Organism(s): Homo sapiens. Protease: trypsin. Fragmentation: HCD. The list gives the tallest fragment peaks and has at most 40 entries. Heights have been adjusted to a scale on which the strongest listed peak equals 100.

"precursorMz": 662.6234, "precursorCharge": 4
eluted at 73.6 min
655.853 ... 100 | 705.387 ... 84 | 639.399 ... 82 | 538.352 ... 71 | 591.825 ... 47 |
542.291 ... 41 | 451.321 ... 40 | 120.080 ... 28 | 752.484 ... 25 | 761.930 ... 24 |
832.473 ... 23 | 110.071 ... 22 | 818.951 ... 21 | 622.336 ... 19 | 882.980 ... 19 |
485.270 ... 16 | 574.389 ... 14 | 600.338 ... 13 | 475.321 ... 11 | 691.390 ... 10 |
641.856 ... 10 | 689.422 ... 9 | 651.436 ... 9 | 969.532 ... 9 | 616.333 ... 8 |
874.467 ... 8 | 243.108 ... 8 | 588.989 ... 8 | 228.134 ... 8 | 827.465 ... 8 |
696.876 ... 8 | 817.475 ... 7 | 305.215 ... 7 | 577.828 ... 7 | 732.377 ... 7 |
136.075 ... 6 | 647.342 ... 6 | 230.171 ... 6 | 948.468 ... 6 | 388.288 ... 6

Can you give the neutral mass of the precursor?
2646.464 Da. Working: subtract the proton mass 1.00728 from the m/z, then multiply by 4.

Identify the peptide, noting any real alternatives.
[TMTpro]-TSEPLHNVQVLNQMITSK[TMTpro]
Chance of being right: 99%
Runners-up: -

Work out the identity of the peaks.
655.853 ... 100 [b9++] | 705.387 ... 84 [b10++] | 639.399 ... 82 [y3] | 538.352 ... 71 [y2] | 591.825 ... 47 [b8++] |
542.291 ... 41 [b7++] | 451.321 ... 40 [y1] | 120.080 ... 28 [none] | 752.484 ... 25 [y4] | 761.930 ... 24 [b11++] |
832.473 ... 23 [b5] | 110.071 ... 22 [immonium H] | 818.951 ... 21 [b12++] | 622.336 ... 19 [b3] | 882.980 ... 19 [b13++] |
485.270 ... 16 [b6++] | 574.389 ... 14 [none] | 600.338 ... 13 [none] | 475.321 ... 11 [none] | 691.390 ... 10 [none] |
641.856 ... 10 [none] | 689.422 ... 9 [none] | 651.436 ... 9 [none] | 969.532 ... 9 [b6] | 616.333 ... 8 [none] |
874.467 ... 8 [b13-NH3++] | 243.108 ... 8 [int. NQ] | 588.989 ... 8 [none] | 228.134 ... 8 [int. VQ] | 827.465 ... 8 [none] |
696.876 ... 8 [b10-NH3++] | 817.475 ... 7 [none] | 305.215 ... 7 [whole tag] | 577.828 ... 7 [none] | 732.377 ... 7 [none] |
136.075 ... 6 [none] | 647.342 ... 6 [b9-NH3++] | 230.171 ... 6 [none] | 948.468 ... 6 [none] | 388.288 ... 6 [none]

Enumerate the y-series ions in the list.
y1, y2, y3 and y4.

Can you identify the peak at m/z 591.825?
m/z 591.825 is labelled b8++, which refers to the first 8 residues (TSEPLHNV), charge 2+.

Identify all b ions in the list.
b3, b5, b6, b7, b8, b9, b10, b11, b12 and b13.